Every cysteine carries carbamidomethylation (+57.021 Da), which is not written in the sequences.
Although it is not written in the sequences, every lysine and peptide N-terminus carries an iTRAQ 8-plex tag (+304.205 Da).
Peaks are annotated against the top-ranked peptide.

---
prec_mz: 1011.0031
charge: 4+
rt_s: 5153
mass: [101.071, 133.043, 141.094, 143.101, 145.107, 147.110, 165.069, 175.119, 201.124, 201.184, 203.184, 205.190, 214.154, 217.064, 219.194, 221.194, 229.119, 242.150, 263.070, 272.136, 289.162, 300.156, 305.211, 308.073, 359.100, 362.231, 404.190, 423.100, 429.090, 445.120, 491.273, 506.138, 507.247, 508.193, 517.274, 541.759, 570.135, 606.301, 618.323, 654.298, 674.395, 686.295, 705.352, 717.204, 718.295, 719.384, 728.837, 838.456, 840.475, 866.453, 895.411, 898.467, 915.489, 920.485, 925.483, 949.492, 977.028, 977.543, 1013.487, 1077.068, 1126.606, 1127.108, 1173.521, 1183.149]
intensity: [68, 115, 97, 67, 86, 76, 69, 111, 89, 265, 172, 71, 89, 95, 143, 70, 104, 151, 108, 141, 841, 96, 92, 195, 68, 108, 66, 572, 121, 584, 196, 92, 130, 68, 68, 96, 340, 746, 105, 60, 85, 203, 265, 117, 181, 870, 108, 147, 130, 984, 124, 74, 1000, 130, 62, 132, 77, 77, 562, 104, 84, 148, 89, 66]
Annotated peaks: immonium Q (101.071) | immonium C(cam) (133.043) | y1 (175.119) | internal-IS (201.124) | internal-IQ-CO (214.154) | internal-DL (229.119) | internal-IQ (242.150) | internal-M(ox)D (263.070) | y2-NH3 (272.136) | y2 (289.162) | internal-VEA (300.156) | intact tag (305.211) | internal-M(ox)C (308.073) | b1 (362.231) | y3 (404.190) | internal-CM(ox)D (423.100) | b2 (491.273) | y4 (517.274) | internal-M(ox)CM(ox)D (570.135) | b3 (606.301) | y5 (618.323) | y9 2+ (674.395) | y6 (705.352) | b4 (719.384) | a5 (838.456) | y12 2+ (840.475) | b5 (866.453) | y8-NH3 (898.467) | y8 (915.489) | y13 2+ (920.485) | b6-CH4SO (949.492) | y14 2+ (977.028) | y14 2+ 13C (977.543) | b6 (1013.487) | y16 2+ (1077.068) | y17 2+ (1126.606) | y17 2+ 13C (1127.108) | b7 (1173.521) | y18 2+ (1183.149)
Candidate sequences:
1. GEDLFM(ox)CM(ox)DIQLVEALCGFQKPISTLDNR: 0.99
Precursor mass error: -3.6 ppm
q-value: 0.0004
Order not fixed by the main ion series: M8-Q11, E14-A15, G18-Q20, P22-I23

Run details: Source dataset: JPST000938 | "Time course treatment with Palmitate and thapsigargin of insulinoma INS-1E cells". The analysed material came from Rattus rattus. Sample details: material: INS-1E insulinoma cells; strain: INS-1E. Digestion of the proteins employed trypsin. For these measurements the instrument was LTQ Orbitrap Velos and fragmentation was done by HCD.